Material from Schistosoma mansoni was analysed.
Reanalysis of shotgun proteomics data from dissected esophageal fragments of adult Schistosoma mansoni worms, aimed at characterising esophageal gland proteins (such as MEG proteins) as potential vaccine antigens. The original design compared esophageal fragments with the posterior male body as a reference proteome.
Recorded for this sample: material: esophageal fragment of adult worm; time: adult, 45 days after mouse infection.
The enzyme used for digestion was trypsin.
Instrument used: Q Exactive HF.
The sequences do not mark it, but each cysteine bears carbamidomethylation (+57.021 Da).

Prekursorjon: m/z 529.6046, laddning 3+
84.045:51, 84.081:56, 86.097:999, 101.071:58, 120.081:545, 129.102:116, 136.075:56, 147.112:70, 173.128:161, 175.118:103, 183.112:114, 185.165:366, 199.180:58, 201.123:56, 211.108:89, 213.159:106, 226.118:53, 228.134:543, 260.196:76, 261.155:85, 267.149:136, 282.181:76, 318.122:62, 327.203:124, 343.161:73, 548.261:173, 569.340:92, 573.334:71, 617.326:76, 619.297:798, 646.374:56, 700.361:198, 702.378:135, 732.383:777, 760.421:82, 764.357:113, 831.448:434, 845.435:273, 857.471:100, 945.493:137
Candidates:
#1 DPQTSVSAVEGLQQK [0.60]
Measured neutral mass: 1585.792 Da
Annotated peaks: 147.11 y1; 573.33 y5; 702.38 y6; 129.10 y1-H2O; 84.05 imm E-H2O; 84.08 imm K-NH3; 86.10 imm L/I; 101.07 imm Q
Probable second peptide in the scan: LNVLANVCR [z=2] - 175.12 y1; 228.13 b2; 327.20 b3; 548.26 y4; 619.30 y5; 732.38 y6; 831.45 y7; 945.49 y8